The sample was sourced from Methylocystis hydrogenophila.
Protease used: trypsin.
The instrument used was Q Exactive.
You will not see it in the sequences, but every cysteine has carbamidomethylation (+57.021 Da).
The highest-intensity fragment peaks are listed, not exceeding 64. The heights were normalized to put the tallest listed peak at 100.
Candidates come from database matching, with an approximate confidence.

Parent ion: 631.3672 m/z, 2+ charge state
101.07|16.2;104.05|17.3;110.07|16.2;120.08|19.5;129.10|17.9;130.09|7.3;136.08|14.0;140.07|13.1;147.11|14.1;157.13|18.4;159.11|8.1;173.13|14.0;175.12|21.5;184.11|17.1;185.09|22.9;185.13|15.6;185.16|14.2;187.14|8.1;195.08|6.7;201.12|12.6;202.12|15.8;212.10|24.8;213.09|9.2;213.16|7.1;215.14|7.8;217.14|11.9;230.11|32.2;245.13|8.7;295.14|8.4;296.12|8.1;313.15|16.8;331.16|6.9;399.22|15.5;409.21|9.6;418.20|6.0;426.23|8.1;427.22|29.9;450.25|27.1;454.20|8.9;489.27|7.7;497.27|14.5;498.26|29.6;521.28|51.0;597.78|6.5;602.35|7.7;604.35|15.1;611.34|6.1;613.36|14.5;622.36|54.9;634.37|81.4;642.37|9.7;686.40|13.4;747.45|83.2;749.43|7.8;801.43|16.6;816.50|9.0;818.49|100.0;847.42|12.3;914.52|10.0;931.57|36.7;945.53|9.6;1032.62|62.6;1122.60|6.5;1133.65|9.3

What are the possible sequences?
QTTLAILAGFAR
Chance of being right: 99%

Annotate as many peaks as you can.
101.07,a1
120.08,imm(F)
157.13,LA-CO internal
175.12,y1
185.13,LA internal
187.14,TL-CO internal
202.12,a2
212.10,b2-H2O
213.09,b2-NH3
215.14,TL internal
230.11,b2
313.15,b3-H2O
331.16,b3
426.23,b4-H2O
427.22,b4-NH3
450.25,y4
497.27,b5-H2O
498.26,b5-NH3
521.28,y5
611.34,b6-NH3
622.36,p-H2O²⁺
634.37,y6
747.45,y7
818.49,y8
931.57,y9
1032.62,y10

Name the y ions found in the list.
y1, y4, y5, y6, y7, y8, y9 and y10.

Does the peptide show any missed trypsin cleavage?
No.

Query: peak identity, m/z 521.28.
m/z 521.28 = y5; the last 5 residues (AGFAR), charge 1+.

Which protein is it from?
Cobaltochelatase subunit CobS (cobS_1, A0A9W6GQT1, Methylocystis echinoides), residues 55 to 66 (not unique: other genes encoding it, 1).